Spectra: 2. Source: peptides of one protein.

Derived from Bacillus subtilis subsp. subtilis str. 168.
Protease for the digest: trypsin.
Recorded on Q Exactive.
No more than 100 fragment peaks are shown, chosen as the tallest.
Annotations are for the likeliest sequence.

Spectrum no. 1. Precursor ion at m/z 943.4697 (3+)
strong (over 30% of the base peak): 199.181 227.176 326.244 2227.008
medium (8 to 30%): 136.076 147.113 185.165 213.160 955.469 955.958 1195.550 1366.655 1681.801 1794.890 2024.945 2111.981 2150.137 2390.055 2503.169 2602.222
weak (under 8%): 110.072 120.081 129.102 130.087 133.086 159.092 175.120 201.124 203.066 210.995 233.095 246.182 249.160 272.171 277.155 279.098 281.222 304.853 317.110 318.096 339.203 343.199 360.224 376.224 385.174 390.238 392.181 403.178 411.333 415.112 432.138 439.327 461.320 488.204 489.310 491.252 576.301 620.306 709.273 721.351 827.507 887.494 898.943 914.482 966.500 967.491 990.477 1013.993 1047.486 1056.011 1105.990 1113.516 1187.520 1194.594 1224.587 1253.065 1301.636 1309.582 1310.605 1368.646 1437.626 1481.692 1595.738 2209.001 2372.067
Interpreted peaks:
- 147.113: y1
- 246.182: y2
- 360.224: y3
- 576.301: y5
- 966.500: y8
- 1194.594: y10
- 1366.655: y12
- 1481.692: y13
- 1681.801: y15
- 1794.890: y16
- 955.469: y17^2
- 2024.945: y18
- 2111.981: y19
- 2227.008: y20
- 2390.055: y21
- 1195.550: y21^2
- 2503.169: y22
- 2602.222: y23
- 1301.636: y23^2
- 227.176: b2
- 326.244: b3
- 439.327: b4
- 129.102: y1-18
- 130.087: y1-17
- 343.199: y3-17
- 1047.486: y19-18^2
- 2209.001: y20-18
- 2372.067: y21-18
- 199.181: a2
- 411.333: a4
- 185.165: int(IV-28)
- 201.124: int(IS)
- 203.066: int(DS)
- 213.160: int(IV)
- 249.160: int(LY-28)
- 277.155: int(LY)
- 279.098: int(YD)
- 318.096: int(DSN[+0.9840])
- 376.224: int(VLY)
- 392.181: int(LYD)
- 489.310: int(IVLY)
- 491.252: int(VLYD)
- 120.081: immonium F
- 136.076: immonium Y
ID: LIVLYDSN[+0.9840]DISLDGDLDRSFSENVK
Conf.: 0.90

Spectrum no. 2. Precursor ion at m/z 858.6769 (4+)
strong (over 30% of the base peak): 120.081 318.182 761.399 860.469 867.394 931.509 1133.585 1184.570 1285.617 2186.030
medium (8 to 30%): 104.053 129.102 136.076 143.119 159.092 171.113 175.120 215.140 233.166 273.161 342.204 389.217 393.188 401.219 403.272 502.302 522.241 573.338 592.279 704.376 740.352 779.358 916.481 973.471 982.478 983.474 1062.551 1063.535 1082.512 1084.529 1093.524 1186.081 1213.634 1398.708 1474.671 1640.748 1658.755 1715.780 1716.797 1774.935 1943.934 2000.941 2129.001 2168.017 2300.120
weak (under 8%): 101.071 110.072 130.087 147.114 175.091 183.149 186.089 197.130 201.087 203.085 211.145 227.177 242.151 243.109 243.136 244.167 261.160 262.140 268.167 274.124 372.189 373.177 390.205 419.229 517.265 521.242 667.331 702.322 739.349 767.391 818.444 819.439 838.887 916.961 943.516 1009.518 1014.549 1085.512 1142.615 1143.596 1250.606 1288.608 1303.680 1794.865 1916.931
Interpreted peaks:
- 175.120: y1
- 318.182: y2
- 389.217: y3
- 502.302: y4
- 573.338: y5
- 704.376: y6
- 761.399: y7
- 860.469: y8
- 931.509: y9
- 1062.551: y10
- 1133.585: y11
- 1303.680: y13
- 393.188: b4
- 1288.608: b13
- 702.322: b14^2
- 1474.671: b15
- 838.887: b17^2
- 867.394: b18^2
- 1943.934: b20
- 2000.941: b21
- 2129.001: b22
- 2186.030: b23
- 1093.524: b23^2
- 372.189: y3-17
- 243.136: y4-17^2
- 1063.535: y22-18^2
- 1398.708: y29-17^2
- 522.241: b10-18^2
- 779.358: b16-18^2
- 1658.755: b17-18
- 1715.780: b18-18
- 2168.017: b23-18
- 1084.529: b23-18^2
- 171.113: a2
- 175.091: int(AM-28)
- 183.149: int(PL-28)
- 186.089: int(GQ)
- 203.085: int(AM)
- 211.145: int(PL)
- 242.151: int(GIA)
- 243.109: int(GQG)
- 268.167: int(GPL)
- 274.124: int(AMA)
- 101.071: immonium Q
- 104.053: immonium M
- 110.072: immonium H
- 120.081: immonium F
ID: TPGHPEFGHTAGVDATTGPLGQGIAMAVGMAIAE[+14.0157]R
Conf.: 0.90

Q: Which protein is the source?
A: Transketolase (tkt, P45694).

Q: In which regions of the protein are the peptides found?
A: TPGHPEFGHTAGVDATTGPLGQGIAMAVGMAIAER (98-132), LIVLYDSNDISLDGDLDRSFSENVK (179-203).

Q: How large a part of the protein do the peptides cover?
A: The coverage comes to 60 of 667 residues, or 9%.